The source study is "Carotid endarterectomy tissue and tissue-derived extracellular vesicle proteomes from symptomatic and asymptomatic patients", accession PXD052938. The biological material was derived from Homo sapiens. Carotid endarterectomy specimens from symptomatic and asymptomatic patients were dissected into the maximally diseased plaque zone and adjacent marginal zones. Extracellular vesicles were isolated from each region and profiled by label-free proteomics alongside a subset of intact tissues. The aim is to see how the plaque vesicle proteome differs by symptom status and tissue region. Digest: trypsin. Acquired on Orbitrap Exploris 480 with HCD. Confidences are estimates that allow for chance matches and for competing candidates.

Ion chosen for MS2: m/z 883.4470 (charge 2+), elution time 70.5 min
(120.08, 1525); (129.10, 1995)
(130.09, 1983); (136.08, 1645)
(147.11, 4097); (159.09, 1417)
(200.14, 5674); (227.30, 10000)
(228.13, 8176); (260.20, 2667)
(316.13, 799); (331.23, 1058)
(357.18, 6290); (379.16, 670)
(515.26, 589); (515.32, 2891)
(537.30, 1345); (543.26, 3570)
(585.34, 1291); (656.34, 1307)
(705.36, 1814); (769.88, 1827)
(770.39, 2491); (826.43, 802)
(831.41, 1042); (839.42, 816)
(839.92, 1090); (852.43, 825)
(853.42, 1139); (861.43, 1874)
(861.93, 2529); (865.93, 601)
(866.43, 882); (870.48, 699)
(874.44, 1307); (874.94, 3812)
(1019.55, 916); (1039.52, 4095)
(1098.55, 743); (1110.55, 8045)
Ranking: unassigned
Observed mass: 1764.879 Da